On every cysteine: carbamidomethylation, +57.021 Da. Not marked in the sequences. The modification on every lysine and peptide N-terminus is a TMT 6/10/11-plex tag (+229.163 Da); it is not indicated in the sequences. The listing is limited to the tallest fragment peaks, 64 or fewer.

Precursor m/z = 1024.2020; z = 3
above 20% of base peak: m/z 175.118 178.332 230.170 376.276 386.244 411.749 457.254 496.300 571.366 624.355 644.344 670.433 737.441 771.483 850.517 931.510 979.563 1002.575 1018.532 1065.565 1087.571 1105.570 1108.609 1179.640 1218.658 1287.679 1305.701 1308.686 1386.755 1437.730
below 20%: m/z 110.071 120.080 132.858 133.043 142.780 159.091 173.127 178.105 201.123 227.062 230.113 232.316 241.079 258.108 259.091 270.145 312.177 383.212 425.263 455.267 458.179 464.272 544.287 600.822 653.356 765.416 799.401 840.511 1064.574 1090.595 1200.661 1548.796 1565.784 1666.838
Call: LLDVTCSSLSVTQEEAEELLQALHR [0.99]
Modified residues: only the fixed ones | Molecular formula: C128[13C]4H221N34[15N]O46S | Precursor mass error: -0.4 ppm | Explained intensity: 65% | Bonds covered: 22 of 24 | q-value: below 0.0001 | Species: Homo sapiens | Neutral mass: 3069.584 Da
Assignments: 175.118 y1, 312.177 y2, 425.263 y3, 496.300 y4, 624.355 y5, 737.441 y6, 850.517 y7, 979.563 y8, 1108.609 y9, 1179.640 y10, 1308.686 y11, 1437.730 y12, 1565.784 y13, 1666.838 y14, 571.366 b3, 670.433 b4, 771.483 b5, 931.510 b6, 1018.532 b7, 1105.570 b8, 1218.658 b9, 1305.701 b10, 1090.595 y9-H2O, 1087.571 b8-H2O, 1200.661 b9-H2O, 1287.679 b10-H2O, 1386.755 b11-H2O, 173.127 int(VT-CO), 201.123 int(VT), 230.113 int(TQ), 241.079 int(EE-H2O), 258.108 int(QE), 259.091 int(EE), 110.071 immonium H, 133.043 immonium C(cam), 230.170 tag ion

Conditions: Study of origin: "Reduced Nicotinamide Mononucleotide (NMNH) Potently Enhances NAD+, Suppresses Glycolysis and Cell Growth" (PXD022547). The sample comes from Homo sapiens. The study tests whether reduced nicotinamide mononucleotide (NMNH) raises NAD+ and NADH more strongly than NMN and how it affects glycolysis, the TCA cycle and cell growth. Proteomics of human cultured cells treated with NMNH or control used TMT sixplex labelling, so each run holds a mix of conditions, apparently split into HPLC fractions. Sample details: material: cultured cells. Proteins were digested with trypsin. For these measurements the instrument was Orbitrap Fusion Lumos and fragmentation was done by HCD.